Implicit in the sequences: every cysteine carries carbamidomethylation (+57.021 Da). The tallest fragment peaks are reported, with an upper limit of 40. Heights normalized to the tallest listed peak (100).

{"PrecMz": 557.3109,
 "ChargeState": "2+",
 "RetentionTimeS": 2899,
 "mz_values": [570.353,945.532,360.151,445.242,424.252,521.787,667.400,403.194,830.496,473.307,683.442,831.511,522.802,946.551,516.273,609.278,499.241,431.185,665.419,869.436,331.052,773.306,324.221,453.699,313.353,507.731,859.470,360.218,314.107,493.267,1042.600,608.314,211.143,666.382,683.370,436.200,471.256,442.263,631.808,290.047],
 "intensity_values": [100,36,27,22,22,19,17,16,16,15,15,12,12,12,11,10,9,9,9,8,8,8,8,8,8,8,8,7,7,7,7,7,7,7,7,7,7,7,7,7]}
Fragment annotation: 360.218 y3 +VNK, 473.307 y4 +L, 570.353 y5 +P, 683.442 y6 +L, 830.496 y7 +F, 945.532 y8 +D, 1042.600 y9 +P, 521.787 y9^2+, 431.185 b4, 403.194 a4, 360.151 internal PDF, 424.252 internal PLVN, 683.370 internal PDFLPL
Sequence: APDFLPLVNK, probability 99%
Elemental formula: C53H84N12O14
Calculated monoisotopic mass: 1112.6230 Da
Mass error: -14.1 ppm
Explained intensity: 55%
Bonds covered: 7 of 9
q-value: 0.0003
Precursor neutral mass: 1112.607 Da

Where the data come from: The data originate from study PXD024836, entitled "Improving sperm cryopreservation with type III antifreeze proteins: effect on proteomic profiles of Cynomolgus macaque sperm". Conditions of this sample: organism: Macaca fascicularis; material: sperm. Protease: trypsin. Acquired on timsTOF Pro.